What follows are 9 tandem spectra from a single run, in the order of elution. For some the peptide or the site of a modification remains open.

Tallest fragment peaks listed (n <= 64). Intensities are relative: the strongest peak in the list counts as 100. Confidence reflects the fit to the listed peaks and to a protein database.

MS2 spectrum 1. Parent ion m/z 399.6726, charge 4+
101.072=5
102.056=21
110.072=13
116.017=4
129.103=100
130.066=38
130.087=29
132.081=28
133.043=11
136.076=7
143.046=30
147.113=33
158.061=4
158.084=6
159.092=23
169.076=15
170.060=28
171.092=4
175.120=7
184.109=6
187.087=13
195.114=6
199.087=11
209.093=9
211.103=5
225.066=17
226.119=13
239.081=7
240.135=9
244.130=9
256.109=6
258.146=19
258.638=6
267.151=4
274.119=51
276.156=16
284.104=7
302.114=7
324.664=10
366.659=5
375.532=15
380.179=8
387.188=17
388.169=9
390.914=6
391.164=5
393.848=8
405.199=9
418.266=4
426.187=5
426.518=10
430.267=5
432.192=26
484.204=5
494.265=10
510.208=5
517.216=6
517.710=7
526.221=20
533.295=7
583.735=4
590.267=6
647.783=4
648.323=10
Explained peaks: no ion series assigned
Likeliest peptide: no reliable match
Observed mass: 1594.661 Da

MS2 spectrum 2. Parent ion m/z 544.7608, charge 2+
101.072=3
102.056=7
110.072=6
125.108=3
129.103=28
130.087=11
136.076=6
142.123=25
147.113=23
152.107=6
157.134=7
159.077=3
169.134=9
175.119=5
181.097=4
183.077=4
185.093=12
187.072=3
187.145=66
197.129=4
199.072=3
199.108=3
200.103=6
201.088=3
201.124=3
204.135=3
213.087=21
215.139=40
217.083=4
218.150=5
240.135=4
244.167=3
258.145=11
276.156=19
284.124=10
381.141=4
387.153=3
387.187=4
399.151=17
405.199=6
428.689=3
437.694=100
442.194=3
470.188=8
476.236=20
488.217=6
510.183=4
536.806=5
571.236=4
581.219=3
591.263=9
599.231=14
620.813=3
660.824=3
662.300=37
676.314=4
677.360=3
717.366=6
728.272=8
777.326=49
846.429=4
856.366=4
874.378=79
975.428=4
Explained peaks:
- 102.056: E immonium
- 129.103: y(1)-H2O
- 130.087: y(1)-NH3
- 147.113: y(1)
- 159.077: int. DA-CO
- 181.097: int. TP-H2O
- 183.077: int. AE-H2O
- 185.093: int. PD-CO
- 187.072: int. DA
- 187.145: a(2)
- 197.129: b(2)-H2O
- 199.108: int. TP
- 201.088: int. AE
- 213.087: int. PD
- 215.139: b(2)
- 258.145: y(2)-H2O
- 276.156: y(2)
- 284.124: int. PDA
- 387.153: int. ADAE
- 387.187: y(3)-H2O
- 399.151: int. PDAD
- 405.199: y(3)
- 428.689: y(8)-H2O 2+
- 437.694: y(8) 2+
- 470.188: int. PDADA
- 476.236: y(4)
- 488.217: y(9) 2+
- 591.263: y(5)
- 599.231: int. PDADAE
- 662.300: y(6)
- 777.326: y(7)
- 856.366: y(8)-H2O
- 874.378: y(8)
- 975.428: y(9)
Likeliest peptide: ITPDADAEEK (almost certain)
PTMs: none
Precursor mass error: +3.4 ppm
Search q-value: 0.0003
Source protein: Caprin-1-like (LOC116302796, A0A6P8IND7)
Observed mass: 1087.507 Da

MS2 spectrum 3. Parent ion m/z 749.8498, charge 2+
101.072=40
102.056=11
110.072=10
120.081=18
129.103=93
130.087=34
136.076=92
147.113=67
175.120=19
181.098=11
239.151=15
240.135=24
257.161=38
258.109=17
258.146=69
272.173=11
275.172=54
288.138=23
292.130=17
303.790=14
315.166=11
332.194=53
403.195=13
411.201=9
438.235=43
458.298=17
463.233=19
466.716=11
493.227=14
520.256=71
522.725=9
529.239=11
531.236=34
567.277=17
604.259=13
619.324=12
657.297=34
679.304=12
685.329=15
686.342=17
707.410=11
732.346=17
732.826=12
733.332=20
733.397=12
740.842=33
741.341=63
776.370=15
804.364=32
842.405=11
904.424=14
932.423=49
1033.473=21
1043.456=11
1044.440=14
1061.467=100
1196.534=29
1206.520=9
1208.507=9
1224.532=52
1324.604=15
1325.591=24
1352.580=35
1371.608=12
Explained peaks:
- 101.072: Q immonium
- 102.056: a(1)
- 120.081: F immonium
- 129.103: y(1)-H2O
- 130.087: y(1)-NH3
- 136.076: Y immonium
- 147.113: y(1)
- 257.161: y(2)-H2O
- 258.109: int. QE
- 258.146: y(2)-NH3
- 275.172: y(2)
- 292.130: int. YQ
- 438.235: y(3)
- 466.716: b(7) 2+
- 522.725: b(8)-NH3 2+
- 529.239: b(4)
- 531.236: b(8) 2+
- 567.277: y(4)
- 604.259: b(9)-NH3 2+
- 657.297: b(5)
- 685.329: y(10) 2+
- 740.842: parent-H2O 2+
- 741.341: parent-NH3 2+
- 776.370: a(6)
- 804.364: b(6)
- 842.405: y(6)
- 904.424: a(7)
- 932.423: b(7)
- 1033.473: a(8)
- 1043.456: b(8)-H2O
- 1044.440: b(8)-NH3
- 1061.467: b(8)
- 1196.534: y(9)-NH3
- 1206.520: b(9)-H2O
- 1224.532: b(9)
- 1352.580: b(10)
Likeliest peptide: ERENQFQEYQK (almost certain)
PTMs: none
Precursor mass error: +0.2 ppm
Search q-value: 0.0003
Source protein: V-type proton ATPase subunit G (LOC116294531, A0A6P8HZH9)
Observed mass: 1497.685 Da

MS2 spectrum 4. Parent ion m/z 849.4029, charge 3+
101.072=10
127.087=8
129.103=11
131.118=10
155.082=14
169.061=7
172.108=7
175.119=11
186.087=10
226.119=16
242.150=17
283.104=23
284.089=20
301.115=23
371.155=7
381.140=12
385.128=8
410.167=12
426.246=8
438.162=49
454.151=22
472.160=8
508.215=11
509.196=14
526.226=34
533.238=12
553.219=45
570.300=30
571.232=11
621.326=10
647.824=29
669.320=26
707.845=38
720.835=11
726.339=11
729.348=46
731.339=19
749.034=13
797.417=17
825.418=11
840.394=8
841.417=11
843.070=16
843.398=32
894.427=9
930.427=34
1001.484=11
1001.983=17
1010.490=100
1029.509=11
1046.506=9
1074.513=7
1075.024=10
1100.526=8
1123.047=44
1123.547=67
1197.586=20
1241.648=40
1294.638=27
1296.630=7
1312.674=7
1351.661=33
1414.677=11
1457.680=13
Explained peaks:
- 127.087: int. PG-CO
- 155.082: int. PG
- 169.061: b(2)-H2O
- 175.119: y(1)
- 226.119: int. PGA
- 284.089: b(3)-H2O
- 381.140: b(4)-H2O
- 426.246: y(4)
- 438.162: b(5)-H2O
- 509.196: b(6)-H2O
- 570.300: y(6)
- 647.824: y(14) 2+
- 749.034: y(25) 3+
- 843.398: y(9)
- 930.427: y(10)
- 1001.484: y(22)-H2O 2+
- 1001.983: y(22)-NH3 2+
- 1010.490: y(22) 2+
- 1074.513: y(24) 2+
- 1100.526: y(12)
- 1123.047: y(25) 2+
- 1123.547: y(25) 2+ 13C
- 1197.586: y(13)
- 1294.638: y(14)
- 1351.661: y(15)
Likeliest peptide: EGDPGAPGSMGPK(me)GPPGISGTDGSPGPR (less likely)
Observed mass: 2545.187 Da

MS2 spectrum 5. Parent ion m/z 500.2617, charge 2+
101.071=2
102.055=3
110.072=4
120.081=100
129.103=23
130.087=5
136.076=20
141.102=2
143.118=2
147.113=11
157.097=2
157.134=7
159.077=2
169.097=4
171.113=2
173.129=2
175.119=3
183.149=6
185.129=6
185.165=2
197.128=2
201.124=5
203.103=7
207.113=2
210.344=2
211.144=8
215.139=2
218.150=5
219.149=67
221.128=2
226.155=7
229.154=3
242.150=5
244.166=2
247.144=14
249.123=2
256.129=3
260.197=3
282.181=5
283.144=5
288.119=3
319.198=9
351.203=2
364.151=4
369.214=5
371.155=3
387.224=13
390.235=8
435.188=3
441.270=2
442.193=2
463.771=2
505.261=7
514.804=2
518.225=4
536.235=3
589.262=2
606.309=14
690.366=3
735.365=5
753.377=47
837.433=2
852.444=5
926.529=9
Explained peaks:
- 120.081: F immonium
- 129.103: y(1)-H2O
- 130.087: y(1)-NH3
- 147.113: y(1)
- 201.124: y(2)-NH3
- 218.150: y(2)
- 219.149: a(2)
- 221.128: int. FT-CO
- 247.144: b(2)
- 249.123: int. FT
- 288.119: int. TDA
- 319.198: y(3)
- 364.151: int. FTD
- 390.235: y(4)
- 435.188: int. FTDA
- 505.261: y(5)
- 606.309: y(6)
- 735.365: y(7)-H2O
- 753.377: y(7)
- 852.444: y(8)
Likeliest peptide: FVFTDATAK (almost certain)
PTMs: none
Precursor mass error: +1.5 ppm
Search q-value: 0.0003
Observed mass: 998.509 Da

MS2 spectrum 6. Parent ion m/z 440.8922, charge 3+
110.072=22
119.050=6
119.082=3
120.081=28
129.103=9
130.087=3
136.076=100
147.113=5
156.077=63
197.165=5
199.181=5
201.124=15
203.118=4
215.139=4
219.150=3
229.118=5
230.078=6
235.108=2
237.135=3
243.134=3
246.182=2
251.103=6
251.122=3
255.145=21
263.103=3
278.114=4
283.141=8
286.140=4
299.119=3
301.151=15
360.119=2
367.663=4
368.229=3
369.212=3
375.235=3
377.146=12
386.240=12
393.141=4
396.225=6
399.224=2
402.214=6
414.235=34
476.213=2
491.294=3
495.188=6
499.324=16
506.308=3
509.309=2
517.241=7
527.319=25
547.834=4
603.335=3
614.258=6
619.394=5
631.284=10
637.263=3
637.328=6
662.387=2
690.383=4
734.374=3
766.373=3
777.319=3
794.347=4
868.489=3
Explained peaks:
- 110.072: H immonium
- 120.081: F immonium
- 136.076: Y immonium
- 156.077: y(1)
- 201.124: int. DI-CO
- 229.118: int. DI
- 230.078: int. ND
- 235.108: int. DF-CO
- 237.135: y(2)-H2O
- 255.145: y(2)
- 263.103: int. DF
- 278.114: int. YN
- 283.141: b(3)-H2O
- 286.140: int. GDI
- 301.151: b(3)
- 377.146: int. NDF
- 386.240: a(4)
- 393.141: int. YND
- 396.225: b(4)-H2O
- 399.224: int. GDIL
- 402.214: y(3)
- 414.235: b(4)
- 476.213: int. NDFV
- 499.324: a(5)
- 509.309: b(5)-H2O
- 517.241: y(4)
- 527.319: b(5)
- 614.258: y(5)-NH3
- 631.284: y(5)
- 662.387: a(6)
- 690.383: b(6)
- 777.319: y(6)-NH3
- 794.347: y(6)
Likeliest peptide: KGDILYNDFVH (almost certain)
PTMs: none
Precursor mass error: +2.8 ppm
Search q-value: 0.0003
Source protein: Myosin regulatory light polypeptide 9-like (LOC116288977, A0A6P8H882)
Observed mass: 1319.655 Da

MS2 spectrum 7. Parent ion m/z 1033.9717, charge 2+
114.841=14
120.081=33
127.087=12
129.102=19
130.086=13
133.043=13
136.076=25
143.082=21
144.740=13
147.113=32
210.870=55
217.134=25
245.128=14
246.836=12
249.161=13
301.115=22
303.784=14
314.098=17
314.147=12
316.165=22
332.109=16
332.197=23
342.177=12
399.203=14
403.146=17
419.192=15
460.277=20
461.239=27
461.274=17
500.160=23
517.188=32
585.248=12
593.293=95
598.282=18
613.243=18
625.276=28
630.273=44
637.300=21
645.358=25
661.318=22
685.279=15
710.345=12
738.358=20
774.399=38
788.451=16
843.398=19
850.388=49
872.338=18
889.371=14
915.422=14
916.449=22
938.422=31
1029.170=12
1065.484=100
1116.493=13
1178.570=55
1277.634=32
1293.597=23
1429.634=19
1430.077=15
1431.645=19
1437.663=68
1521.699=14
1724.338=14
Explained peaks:
- 120.081: F immonium
- 129.102: y(1)-H2O
- 130.086: y(1)-NH3
- 133.043: C(cam) immonium
- 147.113: y(1)
- 301.115: int. DAN
- 314.098: b(3)-H2O
- 332.109: b(3)
- 403.146: b(4)
- 500.160: b(5)-NH3
- 517.188: b(5)
- 593.293: y(5)
- 613.243: b(6)-NH3
- 630.273: b(6)
- 850.388: y(8)
- 872.338: b(8)-NH3
- 889.371: b(8)
- 1065.484: y(10)
- 1178.570: y(11)
- 1277.634: y(12)
- 1437.663: y(13)
Likeliest peptide: DTDANIC(cam)VISQGAEPDSFK (almost certain)
PTMs: carbamidomethylation on C7
Precursor mass error: +1.3 ppm
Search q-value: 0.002
Source protein: Adseverin-like (LOC116296709, A0A6P8I6H3)
Observed mass: 2065.929 Da

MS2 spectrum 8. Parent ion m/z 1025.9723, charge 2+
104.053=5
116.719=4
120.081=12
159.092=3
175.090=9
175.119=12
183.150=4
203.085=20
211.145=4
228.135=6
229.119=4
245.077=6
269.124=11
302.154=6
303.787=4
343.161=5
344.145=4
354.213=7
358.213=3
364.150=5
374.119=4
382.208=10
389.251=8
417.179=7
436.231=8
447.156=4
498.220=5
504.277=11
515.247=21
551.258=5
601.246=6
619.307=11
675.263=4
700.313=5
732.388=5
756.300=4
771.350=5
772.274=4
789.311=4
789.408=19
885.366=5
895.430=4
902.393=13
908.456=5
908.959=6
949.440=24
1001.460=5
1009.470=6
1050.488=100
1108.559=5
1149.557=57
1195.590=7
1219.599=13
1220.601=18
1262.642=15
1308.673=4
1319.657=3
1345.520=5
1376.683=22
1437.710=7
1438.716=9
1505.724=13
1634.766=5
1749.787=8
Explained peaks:
- 104.053: M immonium
- 175.090: a(2)
- 175.119: y(1)
- 203.085: b(2)
- 228.135: int. NL
- 229.119: int. LD
- 245.077: int. DE
- 302.154: b(3)
- 344.145: int. VDE
- 374.119: int. DEE
- 389.251: y(3)
- 417.179: b(4)
- 504.277: y(4)
- 619.307: y(5)
- 675.263: b(6)
- 732.388: y(6)
- 772.274: b(7)-NH3
- 789.311: b(7)
- 789.408: y(7)
- 885.366: b(8)-NH3
- 902.393: b(8)
- 949.440: y(8)
- 1001.460: b(9)
- 1050.488: y(9)
- 1149.557: y(10)
- 1262.642: y(11)
- 1376.683: y(12)
- 1505.724: y(13)
- 1634.766: y(14)
- 1749.787: y(15)
Likeliest peptide: MAVDEENLVTC(cam)GLDDTIR (almost certain)
PTMs: carbamidomethylation on C11
Precursor mass error: -2.3 ppm
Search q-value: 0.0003
Source protein: Actin-interacting protein 1 (LOC116298675, A0A6P8ICY5)
Observed mass: 2049.930 Da

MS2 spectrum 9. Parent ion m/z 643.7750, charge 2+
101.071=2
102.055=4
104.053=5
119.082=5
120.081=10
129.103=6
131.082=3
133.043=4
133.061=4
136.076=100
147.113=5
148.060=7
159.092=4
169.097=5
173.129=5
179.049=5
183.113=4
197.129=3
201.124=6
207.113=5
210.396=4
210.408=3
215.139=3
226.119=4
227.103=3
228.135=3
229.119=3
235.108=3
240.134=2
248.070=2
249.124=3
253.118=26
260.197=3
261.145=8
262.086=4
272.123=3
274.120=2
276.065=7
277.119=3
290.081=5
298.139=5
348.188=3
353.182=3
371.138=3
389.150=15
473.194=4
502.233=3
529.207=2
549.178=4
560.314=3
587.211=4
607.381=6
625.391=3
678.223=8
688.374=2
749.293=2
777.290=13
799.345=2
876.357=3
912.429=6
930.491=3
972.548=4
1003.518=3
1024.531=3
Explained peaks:
- 102.055: E immonium
- 133.043: C(cam) immonium
- 136.076: Y immonium
- 201.124: int. EV-CO
- 229.119: int. EV
- 235.108: y(2)-H2O
- 248.070: a(2)
- 253.118: y(2)
- 262.086: int. C(cam)E-CO
- 274.120: int. C(cam)L
- 276.065: b(2)
- 290.081: int. C(cam)E
- 371.138: b(3)-H2O
- 389.150: b(3)
- 502.233: int. LC(cam)EV
- 549.178: b(4)
- 678.223: b(5)
- 749.293: a(6)
- 777.290: b(6)
- 876.357: b(7)
Likeliest peptide: DC(cam)LC(cam)EVVSAYA (almost certain)
PTMs: carbamidomethylation on C2 and carbamidomethylation on C4
Precursor mass error: +2.8 ppm
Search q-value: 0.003
Source protein: Mucin-5AC-like (LOC116293413, A0A6P8HLS4)
Observed mass: 1285.535 Da

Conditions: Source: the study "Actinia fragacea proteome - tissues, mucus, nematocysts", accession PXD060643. organism=Actinia fragacea. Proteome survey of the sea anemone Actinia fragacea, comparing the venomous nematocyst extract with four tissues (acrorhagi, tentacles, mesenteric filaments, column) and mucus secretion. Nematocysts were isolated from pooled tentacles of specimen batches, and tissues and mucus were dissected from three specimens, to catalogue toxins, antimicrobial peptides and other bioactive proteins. Sample details: extract: SDT buffer protein extract, trypsin digest. Digestion protease: trypsin. Mass spectrometer Q Exactive HF, fragmentation HCD.